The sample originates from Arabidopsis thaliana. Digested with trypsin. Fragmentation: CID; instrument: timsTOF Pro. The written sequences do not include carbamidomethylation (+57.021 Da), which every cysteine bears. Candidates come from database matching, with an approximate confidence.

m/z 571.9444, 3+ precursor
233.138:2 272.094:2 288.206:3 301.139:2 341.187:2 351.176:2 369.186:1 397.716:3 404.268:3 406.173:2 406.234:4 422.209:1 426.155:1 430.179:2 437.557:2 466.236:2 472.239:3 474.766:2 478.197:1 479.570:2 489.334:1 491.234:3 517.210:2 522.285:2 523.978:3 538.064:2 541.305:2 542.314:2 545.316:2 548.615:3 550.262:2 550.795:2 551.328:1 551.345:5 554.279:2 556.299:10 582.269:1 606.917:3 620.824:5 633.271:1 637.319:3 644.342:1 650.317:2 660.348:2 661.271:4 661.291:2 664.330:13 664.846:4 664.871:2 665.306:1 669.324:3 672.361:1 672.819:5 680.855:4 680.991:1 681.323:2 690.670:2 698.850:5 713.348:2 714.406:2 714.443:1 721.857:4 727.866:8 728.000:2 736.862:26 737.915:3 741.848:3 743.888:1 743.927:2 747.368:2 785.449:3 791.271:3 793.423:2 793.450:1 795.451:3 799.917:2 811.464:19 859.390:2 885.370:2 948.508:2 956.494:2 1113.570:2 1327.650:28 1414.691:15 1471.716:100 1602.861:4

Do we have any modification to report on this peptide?
No modification to report.

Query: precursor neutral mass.
Taking the proton mass 1.00728 off the m/z and then multiplying by 3 gives 1712.811 Da.

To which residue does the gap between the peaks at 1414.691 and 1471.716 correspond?
The observed gap, 57.025, agrees with the residue mass of glycine (G), 57.021.

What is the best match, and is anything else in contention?
ELGSSEYHPYFTKR, probability 0.99

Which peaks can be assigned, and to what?
369.186,b_4-H2O
397.716,y_6-NH3++
404.268,y_3
406.234,y_6++
430.179,internal EYH
466.236,y_7-NH3++
472.239,y_11+++
474.766,y_7++
517.210,internal SEYH
551.328,y_4
556.299,y_8++
582.269,b_10++
620.824,y_9++
664.330,y_10++
698.850,y_11-H2O++
714.406,y_5
793.423,y_6-H2O
811.464,y_6
885.370,b_8-H2O
948.508,y_7
1327.650,y_10
1414.691,y_11
1471.716,y_12